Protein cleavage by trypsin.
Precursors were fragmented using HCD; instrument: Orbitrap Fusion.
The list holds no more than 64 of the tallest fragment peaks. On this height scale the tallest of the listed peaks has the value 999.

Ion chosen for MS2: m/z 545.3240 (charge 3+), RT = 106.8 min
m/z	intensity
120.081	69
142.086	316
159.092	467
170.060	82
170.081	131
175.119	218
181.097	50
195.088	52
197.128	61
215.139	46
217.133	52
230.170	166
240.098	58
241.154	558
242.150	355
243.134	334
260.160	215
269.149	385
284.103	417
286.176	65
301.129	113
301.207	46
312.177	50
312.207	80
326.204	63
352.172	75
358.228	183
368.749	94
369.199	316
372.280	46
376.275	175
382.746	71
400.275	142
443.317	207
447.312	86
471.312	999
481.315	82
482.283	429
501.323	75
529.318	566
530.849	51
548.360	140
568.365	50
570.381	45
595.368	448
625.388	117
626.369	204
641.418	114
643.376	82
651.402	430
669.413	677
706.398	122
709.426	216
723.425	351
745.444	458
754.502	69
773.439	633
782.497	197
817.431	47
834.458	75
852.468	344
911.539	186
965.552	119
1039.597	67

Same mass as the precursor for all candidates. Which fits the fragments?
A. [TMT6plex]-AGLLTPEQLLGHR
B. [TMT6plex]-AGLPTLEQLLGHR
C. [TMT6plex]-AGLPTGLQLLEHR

Candidate B, [TMT6plex]-AGLPTLEQLLGHR.

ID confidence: confident, 99%
Matched peaks: 175.119 = y1; 312.177 = y2; 369.199 = y3; 482.283 = y4; 595.368 = y5; 723.425 = y6; 852.468 = y7; 965.552 = y8; 301.207 = b1; 358.228 = b2; 471.312 = b3; 568.365 = b4; 669.413 = b5; 782.497 = b6; 911.539 = b7; 1039.597 = b8; 352.172 = y3-NH3; 706.398 = y6-NH3; 834.458 = y7-H2O; 651.402 = b5-H2O; 443.317 = a3; 641.418 = a5; 754.502 = a6; 195.088 = internal-GH; 197.128 = internal-TL-H2O; 215.139 = internal-TL; 242.150 = internal-QL; 243.134 = internal-LE; 230.170 = intact tag